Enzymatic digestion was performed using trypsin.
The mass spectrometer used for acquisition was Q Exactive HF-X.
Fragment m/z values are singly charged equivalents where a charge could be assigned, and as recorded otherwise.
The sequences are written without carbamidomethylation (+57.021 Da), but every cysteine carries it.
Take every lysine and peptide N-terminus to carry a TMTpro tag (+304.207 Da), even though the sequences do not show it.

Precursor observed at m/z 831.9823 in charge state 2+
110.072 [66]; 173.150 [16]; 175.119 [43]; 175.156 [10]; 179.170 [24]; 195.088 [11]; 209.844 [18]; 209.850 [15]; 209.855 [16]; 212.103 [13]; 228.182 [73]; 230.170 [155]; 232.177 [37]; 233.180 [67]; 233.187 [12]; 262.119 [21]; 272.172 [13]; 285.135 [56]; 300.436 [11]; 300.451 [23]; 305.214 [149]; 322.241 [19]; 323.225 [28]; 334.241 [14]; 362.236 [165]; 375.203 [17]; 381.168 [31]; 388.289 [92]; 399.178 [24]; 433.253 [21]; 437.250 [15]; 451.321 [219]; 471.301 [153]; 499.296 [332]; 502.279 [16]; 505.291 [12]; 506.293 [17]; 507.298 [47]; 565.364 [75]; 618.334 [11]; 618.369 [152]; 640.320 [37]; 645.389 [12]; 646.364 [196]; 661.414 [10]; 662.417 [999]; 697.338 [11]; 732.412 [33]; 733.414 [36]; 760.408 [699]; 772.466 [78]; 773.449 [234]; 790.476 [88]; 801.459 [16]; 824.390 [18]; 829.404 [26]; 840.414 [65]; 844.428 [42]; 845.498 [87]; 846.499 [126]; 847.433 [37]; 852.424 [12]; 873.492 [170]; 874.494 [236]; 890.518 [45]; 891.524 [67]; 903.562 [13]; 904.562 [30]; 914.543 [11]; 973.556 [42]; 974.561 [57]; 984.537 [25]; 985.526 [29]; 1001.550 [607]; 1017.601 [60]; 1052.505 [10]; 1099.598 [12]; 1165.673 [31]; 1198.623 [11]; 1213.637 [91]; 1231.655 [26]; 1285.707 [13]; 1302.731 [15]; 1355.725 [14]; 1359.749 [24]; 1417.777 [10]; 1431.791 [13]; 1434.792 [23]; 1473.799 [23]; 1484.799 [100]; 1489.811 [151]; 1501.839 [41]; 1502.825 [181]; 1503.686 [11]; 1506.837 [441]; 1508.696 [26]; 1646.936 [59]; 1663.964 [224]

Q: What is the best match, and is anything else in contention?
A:
1. GHFNIQPNK - firm

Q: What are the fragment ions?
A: 451.321 -> y1 +K | 565.364 -> y2 +N | 662.417 -> y3 +P | 790.476 -> y4 +Q | 903.562 -> y5 +I | 1017.601 -> y6 +N | 362.236 -> b1 +G | 499.296 -> b2 +H | 646.364 -> b3 +F | 760.408 -> b4 +N | 873.492 -> b5 +I | 437.250 -> b5 2+ | 1001.550 -> b6 +Q | 645.389 -> y3-NH3 | 772.466 -> y4-H2O | 773.449 -> y4-NH3 | 334.241 -> a1 | 471.301 -> a2 | 618.369 -> a3 | 732.412 -> a4 | 845.498 -> a5 | 973.556 -> a6 | 212.103 -> int(PN) | 262.119 -> int(FN) | 285.135 -> int(HF) | 375.203 -> int(FNI) | 399.178 -> int(HFN) | 110.072 -> immonium H | 305.214 -> tag ion

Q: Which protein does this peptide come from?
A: NADH-cytochrome b5 reductase 1 (CYB5R1, Q9UHQ9), residues 159 to 167.

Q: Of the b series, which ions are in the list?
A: b1, b2, b3, b4, b5 and b6.

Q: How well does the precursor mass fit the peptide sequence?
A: The theoretical m/z is 831.9822, which gives an error of +0.1 ppm.

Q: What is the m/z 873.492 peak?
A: Assignment for m/z 873.492: b5, i.e. the first 5 residues (GHFNI), charge 1+.